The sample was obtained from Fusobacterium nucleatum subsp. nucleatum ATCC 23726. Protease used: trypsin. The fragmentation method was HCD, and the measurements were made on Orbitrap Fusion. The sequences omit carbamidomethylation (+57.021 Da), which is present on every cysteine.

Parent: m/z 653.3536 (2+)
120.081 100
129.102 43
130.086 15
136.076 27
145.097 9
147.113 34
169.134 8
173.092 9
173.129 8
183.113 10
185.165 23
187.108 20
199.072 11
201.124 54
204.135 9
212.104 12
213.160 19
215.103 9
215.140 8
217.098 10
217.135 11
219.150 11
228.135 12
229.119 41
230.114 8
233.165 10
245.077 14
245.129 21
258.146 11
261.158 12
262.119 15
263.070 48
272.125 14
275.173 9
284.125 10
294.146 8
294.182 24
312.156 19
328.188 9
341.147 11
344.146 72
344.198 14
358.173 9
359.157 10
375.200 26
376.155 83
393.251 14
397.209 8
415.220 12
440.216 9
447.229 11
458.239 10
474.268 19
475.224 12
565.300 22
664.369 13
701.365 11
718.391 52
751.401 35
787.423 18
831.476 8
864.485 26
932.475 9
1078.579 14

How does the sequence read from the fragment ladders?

Neutral mass 1304.693 Da (precursor m/z 653.3536, 2+).

Here is the y series, read from the C-terminus and starting from water plus a proton (19.018):
y1 147.113: +128.095 = K
y2 261.158: +114.045 = N
y3 375.200: +114.042 = N
y4 474.268: +99.068 = V
y6 718.391: +244.123 = a gap, perhaps F + P, or L/I + M
y7 831.476: +113.085 = L/I
Subtracting the last y ion from MH+: 474.22 = an unassigned stretch

b ladder as read from the N-terminus, with a proton (1.007) as the base:
b2 263.070: +262.063 = a gap, perhaps D + M(+15.99), or M + M
b3 376.155: +113.085 = L/I
b4 475.224: +99.069 = V

So far the sequence reads [262.063 Da]LVL[244.123 Da]VNNK, with masses in place of the unread parts. L is written for L/I.

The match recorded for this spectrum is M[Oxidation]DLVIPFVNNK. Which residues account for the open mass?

The gap of 262.063 is M[Oxidation]D, calculated 262.062.
The gap of 244.123 is PF, calculated 244.121.
Peptide mass: 1304.680 Da (calculated).

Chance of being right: 90%
Matched peaks: Imm-F 120.081; b(3) 376.155; y(6) 718.391; b(2) 263.070; y(1)-H2O 129.102; y(1) 147.113; y(3) 375.200; y(4) 474.268; b(3)-CH4SO 312.156; y(1)-NH3 130.086; internal-PFV 344.198; b(4) 475.224; y(2) 261.158; y(6)-NH3 701.365; b(2)-CH4SO 199.072; a(4) 447.229; internal-PFVN 458.239; internal-DLV 328.188; y(3)-NH3 358.173; y(7) 831.476